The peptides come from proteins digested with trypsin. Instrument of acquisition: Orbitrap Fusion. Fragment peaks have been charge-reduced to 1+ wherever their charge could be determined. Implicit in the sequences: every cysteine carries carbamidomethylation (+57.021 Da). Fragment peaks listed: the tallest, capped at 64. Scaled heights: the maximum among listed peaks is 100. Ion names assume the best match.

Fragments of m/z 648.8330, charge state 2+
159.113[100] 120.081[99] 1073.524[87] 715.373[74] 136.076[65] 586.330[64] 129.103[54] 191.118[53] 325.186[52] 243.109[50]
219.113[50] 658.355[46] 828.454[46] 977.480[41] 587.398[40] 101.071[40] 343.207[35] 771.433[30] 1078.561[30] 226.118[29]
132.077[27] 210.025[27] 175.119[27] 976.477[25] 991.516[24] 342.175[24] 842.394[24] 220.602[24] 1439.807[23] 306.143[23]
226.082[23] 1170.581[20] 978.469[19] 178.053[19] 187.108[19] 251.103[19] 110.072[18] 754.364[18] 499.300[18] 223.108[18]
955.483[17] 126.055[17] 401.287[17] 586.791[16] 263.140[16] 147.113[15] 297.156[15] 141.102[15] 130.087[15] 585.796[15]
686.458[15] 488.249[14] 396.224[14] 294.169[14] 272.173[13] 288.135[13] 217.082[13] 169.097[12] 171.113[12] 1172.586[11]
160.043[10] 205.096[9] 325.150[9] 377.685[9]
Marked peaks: immonium Q at 101.071, immonium F at 120.081, y1-H2O at 129.103, y1-NH3 at 130.087, immonium Y at 136.076, y1 at 147.113, b2-NH3 at 226.082, b2 at 243.109, b3-NH3 at 325.150, b3 at 342.175, y7 at 842.394, y8 at 955.483
Match: NQVLAGFEYQK
ID confidence: 0.90
PTMs: none; Theoretical neutral mass: 1295.6510 Da; Error: +0.3 ppm; Bonds covered: 4 of 10; Measured neutral mass: 1295.651 Da